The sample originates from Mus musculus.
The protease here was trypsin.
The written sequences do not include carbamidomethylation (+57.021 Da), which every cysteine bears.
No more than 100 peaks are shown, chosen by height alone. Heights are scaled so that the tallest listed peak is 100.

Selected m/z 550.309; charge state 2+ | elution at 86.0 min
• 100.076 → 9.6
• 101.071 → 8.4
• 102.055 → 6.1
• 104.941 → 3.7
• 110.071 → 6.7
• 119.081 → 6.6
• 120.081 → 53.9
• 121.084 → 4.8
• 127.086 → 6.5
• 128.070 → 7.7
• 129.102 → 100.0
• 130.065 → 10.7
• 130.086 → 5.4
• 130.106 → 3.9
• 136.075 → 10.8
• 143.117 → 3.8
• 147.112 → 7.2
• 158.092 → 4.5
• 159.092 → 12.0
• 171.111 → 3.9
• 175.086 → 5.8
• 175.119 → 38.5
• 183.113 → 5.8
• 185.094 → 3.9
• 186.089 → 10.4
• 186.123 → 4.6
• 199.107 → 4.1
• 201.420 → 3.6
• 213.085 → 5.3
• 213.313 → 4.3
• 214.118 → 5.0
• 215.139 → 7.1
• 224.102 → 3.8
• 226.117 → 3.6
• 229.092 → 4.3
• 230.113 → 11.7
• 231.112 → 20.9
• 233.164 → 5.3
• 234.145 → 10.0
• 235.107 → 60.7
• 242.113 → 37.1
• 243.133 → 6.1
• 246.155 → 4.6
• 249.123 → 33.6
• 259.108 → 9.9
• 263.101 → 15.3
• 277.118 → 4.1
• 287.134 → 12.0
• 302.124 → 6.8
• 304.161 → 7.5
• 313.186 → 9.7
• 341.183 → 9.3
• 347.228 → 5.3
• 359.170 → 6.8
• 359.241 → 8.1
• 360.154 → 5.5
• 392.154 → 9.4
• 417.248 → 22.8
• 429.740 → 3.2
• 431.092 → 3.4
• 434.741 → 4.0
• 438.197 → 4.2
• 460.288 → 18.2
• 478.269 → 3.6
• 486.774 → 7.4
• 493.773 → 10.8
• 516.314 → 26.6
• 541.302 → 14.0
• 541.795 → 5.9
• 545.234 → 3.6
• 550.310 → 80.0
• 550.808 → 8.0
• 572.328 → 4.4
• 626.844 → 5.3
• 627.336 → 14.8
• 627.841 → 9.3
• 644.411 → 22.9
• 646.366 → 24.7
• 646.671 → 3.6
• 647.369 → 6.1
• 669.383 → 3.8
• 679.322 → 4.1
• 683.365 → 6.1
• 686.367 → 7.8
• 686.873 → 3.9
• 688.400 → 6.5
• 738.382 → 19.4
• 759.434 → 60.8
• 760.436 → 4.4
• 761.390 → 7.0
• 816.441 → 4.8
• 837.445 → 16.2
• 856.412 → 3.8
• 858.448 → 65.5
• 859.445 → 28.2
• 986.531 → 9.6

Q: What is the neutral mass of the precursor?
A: By the relation M = (m/z − 1.00728) × 2, M is 1098.603 Da.

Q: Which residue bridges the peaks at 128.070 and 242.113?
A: The step is 114.043; asparagine (N) has residue mass 114.043 and matches it.

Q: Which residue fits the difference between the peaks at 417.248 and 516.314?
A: The interval measures 99.066 and matches valine (V), residue mass 99.068.

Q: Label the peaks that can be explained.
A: y1 = 175.119, y2 = 304.161, y3 = 417.248, y4 = 516.314, y5 = 644.411, y6 = 759.434, y8 2+ = 486.774, b1 = 128.070, b2 = 242.113, b3 = 341.183, b6 = 683.365, y1-NH3 = 158.092, y2-NH3 = 287.134, y8-NH3 2+ = 478.269, b2-H2O = 224.102, b4-H2O = 438.197, a1 = 100.076, a2 = 214.118, a3 = 313.186, precursor-H2O 2+ = 541.302, precursor-NH3 2+ = 541.795, precursor 2+ = 550.310, immonium E = 102.055, precursor 2+ iso1 = 550.808, y6 iso1 = 760.436

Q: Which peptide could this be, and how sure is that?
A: (fo)-VNVDKVLER [fairly confident]

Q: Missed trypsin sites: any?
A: missed=1; after K5.

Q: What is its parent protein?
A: Vesicle-associated membrane protein 1 (Vamp1, Q62442), residues 50 to 58 (not unique: other genes encoding it, 2).

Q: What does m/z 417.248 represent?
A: The peak at m/z 417.248 is y3: the last 3 residues (LER), charge 1+.